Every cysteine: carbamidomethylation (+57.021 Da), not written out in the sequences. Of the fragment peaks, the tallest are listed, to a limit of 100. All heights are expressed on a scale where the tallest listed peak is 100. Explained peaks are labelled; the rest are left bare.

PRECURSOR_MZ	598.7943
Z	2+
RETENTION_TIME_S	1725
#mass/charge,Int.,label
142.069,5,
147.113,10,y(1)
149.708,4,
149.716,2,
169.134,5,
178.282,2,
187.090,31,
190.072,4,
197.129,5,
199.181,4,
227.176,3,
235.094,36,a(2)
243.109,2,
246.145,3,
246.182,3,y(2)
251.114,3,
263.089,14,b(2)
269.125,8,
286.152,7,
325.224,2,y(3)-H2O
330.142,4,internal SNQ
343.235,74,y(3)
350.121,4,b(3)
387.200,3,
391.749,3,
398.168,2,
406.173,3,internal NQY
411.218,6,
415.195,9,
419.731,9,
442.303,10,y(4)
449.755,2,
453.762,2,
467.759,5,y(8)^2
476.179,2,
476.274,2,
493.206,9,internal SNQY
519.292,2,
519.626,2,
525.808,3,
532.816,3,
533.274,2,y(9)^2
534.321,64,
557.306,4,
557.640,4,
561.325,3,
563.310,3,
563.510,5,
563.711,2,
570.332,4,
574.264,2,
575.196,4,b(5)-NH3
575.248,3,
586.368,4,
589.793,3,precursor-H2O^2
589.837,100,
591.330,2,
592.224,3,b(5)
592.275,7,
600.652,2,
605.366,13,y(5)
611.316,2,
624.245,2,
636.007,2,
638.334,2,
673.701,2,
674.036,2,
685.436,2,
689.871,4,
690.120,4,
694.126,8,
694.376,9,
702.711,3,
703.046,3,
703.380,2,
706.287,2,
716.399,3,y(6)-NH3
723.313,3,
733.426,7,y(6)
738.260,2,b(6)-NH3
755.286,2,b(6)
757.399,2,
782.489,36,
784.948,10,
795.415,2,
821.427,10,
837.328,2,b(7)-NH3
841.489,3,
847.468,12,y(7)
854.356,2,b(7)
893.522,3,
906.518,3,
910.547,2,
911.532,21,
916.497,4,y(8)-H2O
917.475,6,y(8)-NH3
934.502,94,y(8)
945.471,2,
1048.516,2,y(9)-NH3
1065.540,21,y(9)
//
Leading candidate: MMSNQYVPVK
Certainty: 99%
Chemical formula: C52H85N13O15S2
Theoretical neutral mass: 1195.5730 Da
Mass error: +0.9 ppm
Bond coverage: 9 of 9
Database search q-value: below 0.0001
Organism: Homo sapiens
Order not shown by the fragments: none

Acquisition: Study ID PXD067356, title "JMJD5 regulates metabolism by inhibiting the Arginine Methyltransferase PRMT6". Species listed for the study: Homo sapiens and Mus musculus. Sample conditions: genotype: JMJD5 wild type. Enzymatic digestion was performed using trypsin. Instrument used: Orbitrap Fusion Lumos. Fragmentation used: HCD.